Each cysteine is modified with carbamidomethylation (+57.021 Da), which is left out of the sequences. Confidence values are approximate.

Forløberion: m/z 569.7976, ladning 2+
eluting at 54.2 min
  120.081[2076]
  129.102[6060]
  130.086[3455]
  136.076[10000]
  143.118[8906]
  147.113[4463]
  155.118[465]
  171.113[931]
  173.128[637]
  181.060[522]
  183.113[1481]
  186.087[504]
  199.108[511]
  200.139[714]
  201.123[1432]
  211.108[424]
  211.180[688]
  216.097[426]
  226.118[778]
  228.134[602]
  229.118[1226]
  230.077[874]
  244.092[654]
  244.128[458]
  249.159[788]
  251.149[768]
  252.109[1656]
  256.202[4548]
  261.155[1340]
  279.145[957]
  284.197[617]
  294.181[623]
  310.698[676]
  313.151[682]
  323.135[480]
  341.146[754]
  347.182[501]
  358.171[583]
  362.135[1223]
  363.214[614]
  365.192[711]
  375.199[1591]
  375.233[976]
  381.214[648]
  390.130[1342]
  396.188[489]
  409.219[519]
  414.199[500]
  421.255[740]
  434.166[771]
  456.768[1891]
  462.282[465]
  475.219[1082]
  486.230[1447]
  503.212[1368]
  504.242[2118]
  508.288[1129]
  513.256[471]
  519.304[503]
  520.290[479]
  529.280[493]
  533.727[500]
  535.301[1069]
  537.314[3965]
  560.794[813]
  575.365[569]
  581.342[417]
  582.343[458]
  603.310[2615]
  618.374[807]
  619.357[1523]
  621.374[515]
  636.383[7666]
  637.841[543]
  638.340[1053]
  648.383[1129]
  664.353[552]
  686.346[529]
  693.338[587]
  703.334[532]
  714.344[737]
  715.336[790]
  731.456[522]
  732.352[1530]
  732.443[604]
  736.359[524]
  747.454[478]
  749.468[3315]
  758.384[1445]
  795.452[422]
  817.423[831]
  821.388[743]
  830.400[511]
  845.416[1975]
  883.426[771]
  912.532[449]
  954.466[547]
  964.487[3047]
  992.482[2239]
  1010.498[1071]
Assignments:
m/z 147.113: y1 +K
m/z 294.181: y2 +F
m/z 381.214: y3 +S
m/z 537.314: y4 +R
m/z 636.383: y5 +V
m/z 749.468: y6 +L
m/z 375.233: y6^2
m/z 912.532: y7 +Y
m/z 456.768: y7^2
m/z 390.130: b3 +[Glu->pyro-Glu]-EDY
m/z 503.212: b4 +L
m/z 758.384: b6 +VR
m/z 845.416: b7 +S
m/z 992.482: b8 +F
m/z 129.102: y1-H2O
m/z 130.086: y1-NH3
m/z 519.304: y4-H2O
m/z 520.290: y4-NH3
m/z 618.374: y5-H2O
m/z 619.357: y5-NH3
m/z 731.456: y6-H2O
m/z 732.443: y6-NH3
m/z 362.135: a3
m/z 475.219: a4
m/z 817.423: a7
m/z 964.487: a8
m/z 560.794: parent-H2O^2
m/z 120.081: imm(F)
m/z 136.076: imm(Y)
Call: [Glu->pyro-Glu]-EDYLVRSFK 75% / something else 25%
Neutral mass: 1137.581 Da

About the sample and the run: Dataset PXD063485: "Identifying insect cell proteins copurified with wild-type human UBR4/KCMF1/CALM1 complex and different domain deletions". The sample originates from Trichoplusia ni. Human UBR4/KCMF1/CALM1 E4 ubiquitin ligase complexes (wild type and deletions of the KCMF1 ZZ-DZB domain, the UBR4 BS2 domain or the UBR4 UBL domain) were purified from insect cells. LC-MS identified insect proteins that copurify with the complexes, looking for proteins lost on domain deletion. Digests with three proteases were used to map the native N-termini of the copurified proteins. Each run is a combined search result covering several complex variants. Recorded for this sample: strain: High Five cells; material: purified recombinant human UBR4/KCMF1/CALM1 complex with copurified insect proteins; extract: HisTrap affinity and size-exclusion purification. The digest was prepared with trypsin. Fragmentation was carried out by HCD, with Orbitrap Exploris 480 as the instrument.